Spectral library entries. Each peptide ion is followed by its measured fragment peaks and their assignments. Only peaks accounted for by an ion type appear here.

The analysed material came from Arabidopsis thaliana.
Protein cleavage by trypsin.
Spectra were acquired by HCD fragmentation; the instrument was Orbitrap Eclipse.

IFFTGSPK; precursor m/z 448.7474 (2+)
#1 84.081 , 7 (immonium K-NH3)
#2 86.096 , 100 (immonium L/I)
#3 120.080 , 61 (immonium F)
#4 129.102 , 9 (y1-H2O)
#5 130.085 , 4 (y1-NH3)
#6 147.113 , 6 (y1)
#7 226.156 , 7 (y2-H2O)
#8 233.164 , 42 (a2)
#9 244.165 , 36 (y2)
#10 261.159 , 11 (b2)
#11 331.196 , 6 (y3)
#12 388.223 , 5 (y4)
#13 471.255 , 4 (y5-H2O)
#14 489.267 , 10 (y5)
#15 618.326 , 8 (y6-H2O)
#16 636.336 , 37 (y6)
#17 783.406 , 18 (y7)
Match confidence: 0.99

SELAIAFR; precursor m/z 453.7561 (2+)
#1 86.096 , 100 (immonium L/I)
#2 120.081 , 13 (immonium F)
#3 158.092 , 3 (y1-NH3)
#4 175.119 , 19 (y1)
#5 185.129 , 4 (internal-LA)
#6 189.087 , 25 (a2)
#7 217.081 , 48 (b2)
#8 302.171 , 5 (a3)
#9 305.162 , 12 (y2-NH3)
#10 322.188 , 7 (y2)
#11 330.166 , 14 (b3)
#12 376.198 , 6 (y3-NH3)
#13 393.224 , 18 (y3)
#14 577.346 , 89 (y5)
#15 690.430 , 37 (y6)
Match confidence: 0.95
Next best: SELIAAFR (0.05)

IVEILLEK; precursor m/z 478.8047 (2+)
#1 84.044 , 2 (immonium E-H2O)
#2 84.081 , 4 (immonium K-NH3)
#3 86.096 , 100 (immonium L/I)
#4 129.102 , 5 (y1-H2O)
#5 130.086 , 7 (y1-NH3)
#6 147.112 , 13 (y1)
#7 185.164 , 54 (a2)
#8 199.180 , 9 (internal-IL-CO)
#9 213.159 , 16 (b2)
#10 215.139 , 6 (internal-EI-CO)
#11 227.174 , 11 (internal-IL)
#12 229.118 , 6 (internal-VE)
#13 243.133 , 13 (internal-EI)
#14 258.144 , 8 (y2-H2O)
#15 276.155 , 9 (y2)
#16 338.209 , 4 (internal-EIL-H2O)
#17 342.200 , 4 (b3)
#18 356.217 , 11 (internal-EIL)
#19 389.240 , 11 (y3)
#20 455.279 , 3 (b4)
#21 469.303 , 4 (internal-EILL)
#22 502.322 , 9 (y4)
#23 615.414 , 4 (y5)
#24 726.441 , 4 (y6-H2O)
#25 744.448 , 38 (y6)
#26 843.513 , 15 (y7)
Match confidence: 0.99

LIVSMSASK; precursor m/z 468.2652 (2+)
#1 86.096 , 100 (immonium L/I)
#2 104.052 , 7 (immonium M)
#3 129.101 , 5 (y1-H2O)
#4 147.112 , 7 (y1)
#5 199.180 , 60 (a2)
#6 227.175 , 18 (b2)
#7 234.144 , 9 (y2)
#8 305.181 , 7 (y3)
#9 392.214 , 8 (y4)
#10 523.252 , 6 (y5)
#11 610.285 , 23 (y6)
#12 709.354 , 50 (y7)
Match confidence: 0.99